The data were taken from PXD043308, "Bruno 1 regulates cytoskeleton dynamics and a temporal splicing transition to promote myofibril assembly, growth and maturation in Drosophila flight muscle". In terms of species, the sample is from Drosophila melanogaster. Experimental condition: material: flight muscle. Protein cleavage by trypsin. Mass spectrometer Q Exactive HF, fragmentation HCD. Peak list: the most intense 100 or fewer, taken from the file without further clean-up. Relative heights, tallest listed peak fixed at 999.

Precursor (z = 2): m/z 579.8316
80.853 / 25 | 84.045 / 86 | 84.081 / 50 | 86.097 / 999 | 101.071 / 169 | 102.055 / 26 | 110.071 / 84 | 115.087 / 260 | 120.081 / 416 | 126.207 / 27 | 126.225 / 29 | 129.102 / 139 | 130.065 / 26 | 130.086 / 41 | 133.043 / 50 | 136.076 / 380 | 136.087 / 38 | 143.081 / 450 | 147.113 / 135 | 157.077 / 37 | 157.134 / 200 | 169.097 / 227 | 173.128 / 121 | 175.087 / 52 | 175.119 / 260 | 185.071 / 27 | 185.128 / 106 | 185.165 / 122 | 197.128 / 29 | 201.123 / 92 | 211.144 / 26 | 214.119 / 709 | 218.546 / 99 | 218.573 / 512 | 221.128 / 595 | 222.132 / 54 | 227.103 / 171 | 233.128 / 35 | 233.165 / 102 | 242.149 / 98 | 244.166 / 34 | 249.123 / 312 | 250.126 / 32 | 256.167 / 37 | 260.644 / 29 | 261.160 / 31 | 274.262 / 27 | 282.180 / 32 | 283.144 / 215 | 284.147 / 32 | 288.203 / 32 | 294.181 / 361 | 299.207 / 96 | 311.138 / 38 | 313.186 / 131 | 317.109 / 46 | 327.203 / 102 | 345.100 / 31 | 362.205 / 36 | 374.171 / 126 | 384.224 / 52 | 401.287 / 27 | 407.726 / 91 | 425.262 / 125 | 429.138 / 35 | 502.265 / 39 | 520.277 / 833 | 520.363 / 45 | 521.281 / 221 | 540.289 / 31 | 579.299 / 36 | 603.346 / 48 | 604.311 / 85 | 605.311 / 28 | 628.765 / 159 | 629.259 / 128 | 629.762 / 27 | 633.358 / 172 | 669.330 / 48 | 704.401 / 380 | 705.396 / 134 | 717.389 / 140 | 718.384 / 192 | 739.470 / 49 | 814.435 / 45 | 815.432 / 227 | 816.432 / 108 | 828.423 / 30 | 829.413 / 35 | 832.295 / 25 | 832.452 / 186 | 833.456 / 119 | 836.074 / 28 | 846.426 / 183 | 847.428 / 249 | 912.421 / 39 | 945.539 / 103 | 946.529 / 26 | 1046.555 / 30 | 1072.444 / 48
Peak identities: 147.113 is y1; 294.181 is y2; 520.277 is y4; 633.358 is y5; 704.401 is y6; 832.452 is y7; 945.539 is y8; 143.081 is b2; 214.119 is b3; 327.203 is b4; 129.102 is y1-H2O; 130.086 is y1-NH3; 502.265 is y4-H2O; 814.435 is y7-H2O; 815.432 is y7-NH3; 407.726 is y7-H2O(2+); 115.087 is a2; 299.207 is a4; 157.134 is internal-AL-CO; 185.128 is internal-AL; 211.144 is internal-LP; 227.103 is internal-PE; 242.149 is internal-LQ; 256.167 is internal-AAL; 282.180 is internal-ALP; 313.186 is internal-ALQ; 374.171 is internal-PEF; 384.224 is internal-AALQ; 84.045 is imm. E-H2O; 84.081 is imm. K-NH3; 86.097 is imm. L/I; 101.071 is imm. Q; 102.055 is imm. E; 120.081 is imm. F; 521.281 is y4 13C; 816.432 is y7-NH3 13C; 833.456 is y7 13C
Sequence: AAALQALPEFK (firm)
Modifications: none
Elemental formula: C54H87N13O15
Protein: Small ribosomal subunit protein mS39 (Ptcd3, A1Z9A8)
Protein's organism: Drosophila melanogaster
Measured neutral mass: 1157.649 Da
Order taken from the database: P8-E9